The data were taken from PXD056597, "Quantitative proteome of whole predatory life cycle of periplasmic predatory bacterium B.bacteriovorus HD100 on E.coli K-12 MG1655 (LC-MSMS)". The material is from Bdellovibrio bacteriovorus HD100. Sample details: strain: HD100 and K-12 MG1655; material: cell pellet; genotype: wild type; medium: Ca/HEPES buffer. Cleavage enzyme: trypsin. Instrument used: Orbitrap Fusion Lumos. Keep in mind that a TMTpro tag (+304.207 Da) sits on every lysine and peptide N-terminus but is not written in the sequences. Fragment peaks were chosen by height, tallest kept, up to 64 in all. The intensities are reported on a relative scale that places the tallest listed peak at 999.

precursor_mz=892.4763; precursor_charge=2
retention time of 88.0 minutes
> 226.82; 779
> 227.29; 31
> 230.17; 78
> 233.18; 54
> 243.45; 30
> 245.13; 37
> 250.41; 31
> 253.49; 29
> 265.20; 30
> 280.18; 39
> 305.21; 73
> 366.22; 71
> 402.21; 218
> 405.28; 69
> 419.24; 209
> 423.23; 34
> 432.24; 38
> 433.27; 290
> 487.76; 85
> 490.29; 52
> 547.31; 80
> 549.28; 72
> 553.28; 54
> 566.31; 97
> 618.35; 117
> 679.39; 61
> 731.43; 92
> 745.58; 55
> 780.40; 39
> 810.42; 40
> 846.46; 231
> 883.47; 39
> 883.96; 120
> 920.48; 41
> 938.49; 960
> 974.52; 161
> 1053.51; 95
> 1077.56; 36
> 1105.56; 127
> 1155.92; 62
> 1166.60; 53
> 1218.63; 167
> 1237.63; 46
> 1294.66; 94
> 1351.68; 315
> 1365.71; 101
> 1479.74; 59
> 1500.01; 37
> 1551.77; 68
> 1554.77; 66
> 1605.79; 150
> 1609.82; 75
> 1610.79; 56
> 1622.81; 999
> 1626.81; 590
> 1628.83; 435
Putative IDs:
#1 QGGALDQMLFPFR (99%)
Formula: C75[13C]7H127N19[15N]2O21S
Theoretical neutral mass: 1782.9412 Da
Matched intensity: 51%
Bonds covered: 11 of 12
From protein: Cell division inhibitor SULA (sulA, Q6ML18)
Position in protein: 169-181
Measured neutral mass: 1782.938 Da
Interpreted peaks: 938.49 is y7+, 1351.68 is y12+, 433.27 is b1+, 846.46 is b6+, 402.21 is y3-NH3+, 419.24 is y3+, 1218.63 is b9+, 974.52 is b7+, 1105.56 is b8+, 883.96 is precursor-NH3++, 618.35 is b4+, 1365.71 is b10+, 566.31 is y4+, 1053.51 is y8+, 1294.66 is y11+, 731.43 is b5+, 547.31 is b3+, 1609.82 is b12+, 305.21 is whole tag, 549.28 is y4-NH3+, 405.28 is a1+, 679.39 is y5+, 1166.60 is y9+, 490.29 is b2+, 1237.63 is y10+, 810.42 is y6+, 883.47 is precursor-H2O++, 245.13 is FP internal, 1077.56 is a8+